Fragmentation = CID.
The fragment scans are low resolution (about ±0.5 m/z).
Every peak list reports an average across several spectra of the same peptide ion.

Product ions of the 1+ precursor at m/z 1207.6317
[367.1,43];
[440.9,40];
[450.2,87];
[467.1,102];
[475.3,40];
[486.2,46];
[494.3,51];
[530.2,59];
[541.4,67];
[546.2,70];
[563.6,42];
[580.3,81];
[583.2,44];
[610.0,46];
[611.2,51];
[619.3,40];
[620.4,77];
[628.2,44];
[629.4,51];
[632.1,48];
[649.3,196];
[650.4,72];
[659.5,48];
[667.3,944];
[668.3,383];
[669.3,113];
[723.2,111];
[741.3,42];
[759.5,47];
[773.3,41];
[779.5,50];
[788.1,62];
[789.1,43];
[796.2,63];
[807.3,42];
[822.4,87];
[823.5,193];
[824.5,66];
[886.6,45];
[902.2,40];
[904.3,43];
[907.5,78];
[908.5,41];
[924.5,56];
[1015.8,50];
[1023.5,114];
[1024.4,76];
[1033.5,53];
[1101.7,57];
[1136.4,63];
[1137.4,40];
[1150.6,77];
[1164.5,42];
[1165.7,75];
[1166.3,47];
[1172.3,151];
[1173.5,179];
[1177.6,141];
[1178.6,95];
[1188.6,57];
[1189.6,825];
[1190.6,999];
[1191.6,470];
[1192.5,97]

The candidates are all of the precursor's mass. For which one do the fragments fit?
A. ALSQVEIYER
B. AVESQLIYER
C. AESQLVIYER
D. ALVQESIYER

The answer is D.

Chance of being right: 99%
Assignments: 467.1 [y3+]; 580.3 [y4+]; 667.3 [y5+]; 1023.5 [y8+]; 450.2 [y3-NH3+]; 649.3 [y5-H2O+]; 723.2 [b7-H2O+]; 1189.6 [p-H2O+]; 1190.6 [p-NH3+]; 650.4 [y5-H2O+ isotope]; 668.3 [y5+ isotope]; 1024.4 [y8+ isotope]